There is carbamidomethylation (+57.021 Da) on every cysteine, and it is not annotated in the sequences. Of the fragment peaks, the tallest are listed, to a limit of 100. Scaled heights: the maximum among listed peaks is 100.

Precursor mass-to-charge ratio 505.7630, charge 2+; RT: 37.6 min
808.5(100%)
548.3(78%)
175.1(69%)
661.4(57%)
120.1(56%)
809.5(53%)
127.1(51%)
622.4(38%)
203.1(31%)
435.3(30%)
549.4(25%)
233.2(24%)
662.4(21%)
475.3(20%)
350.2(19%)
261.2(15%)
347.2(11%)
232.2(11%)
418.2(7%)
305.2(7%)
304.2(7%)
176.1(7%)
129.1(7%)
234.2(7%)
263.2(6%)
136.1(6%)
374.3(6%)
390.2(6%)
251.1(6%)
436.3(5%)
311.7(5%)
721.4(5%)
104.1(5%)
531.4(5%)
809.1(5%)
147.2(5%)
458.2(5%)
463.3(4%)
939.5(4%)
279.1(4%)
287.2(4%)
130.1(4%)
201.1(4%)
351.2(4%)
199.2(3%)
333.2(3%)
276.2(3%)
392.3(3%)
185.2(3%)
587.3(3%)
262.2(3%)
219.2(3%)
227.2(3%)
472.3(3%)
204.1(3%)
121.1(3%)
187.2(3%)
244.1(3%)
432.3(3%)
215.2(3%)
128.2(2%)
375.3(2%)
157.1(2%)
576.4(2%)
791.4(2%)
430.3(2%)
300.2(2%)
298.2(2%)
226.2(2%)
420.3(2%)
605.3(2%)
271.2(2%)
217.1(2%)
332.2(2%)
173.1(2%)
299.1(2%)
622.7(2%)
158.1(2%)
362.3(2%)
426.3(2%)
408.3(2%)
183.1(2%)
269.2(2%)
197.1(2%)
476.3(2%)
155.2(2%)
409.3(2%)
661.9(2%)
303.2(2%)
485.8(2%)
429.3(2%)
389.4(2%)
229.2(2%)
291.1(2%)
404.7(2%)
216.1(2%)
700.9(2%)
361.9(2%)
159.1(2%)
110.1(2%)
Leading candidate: AMFLLMER
Match probability: 0.99
Other candidates: none found
PTMs: none
Precursor mass error: +2.5 ppm
Bond coverage: 6 of 7
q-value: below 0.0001
Protein match: threonine ammonia-lyase (Nmar_0848, A9A5N3)
Residues: 263-270
Observed mass: 1009.511 Da
Residues the ladder does not order: E7-R8
Annotation:
304.2 y2
435.3 y3
548.3 y4
661.4 y5
808.5 y6
939.5 y7
203.1 b2
350.2 b3
463.3 b4
576.4 b5
157.1 y1-H2O
287.2 y2-NH3
418.2 y3-NH3
791.4 y6-NH3
185.2 b2-H2O
332.2 b3-H2O
175.1 y1 or a2
104.1 M immonium
120.1 F immonium
351.2 b3 13C
436.3 y3 13C
549.4 y4 13C

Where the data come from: The sample derives from Nitrosopumilus maritimus SCM1. Sample conditions: strain: SCM1; material: whole cells; medium: trace metal clean medium with 1 mM ammonia. Digestion enzyme: trypsin. The measurements were made on Orbitrap Fusion. Fragments were measured at unit resolution, so match them within 0.5 m/z.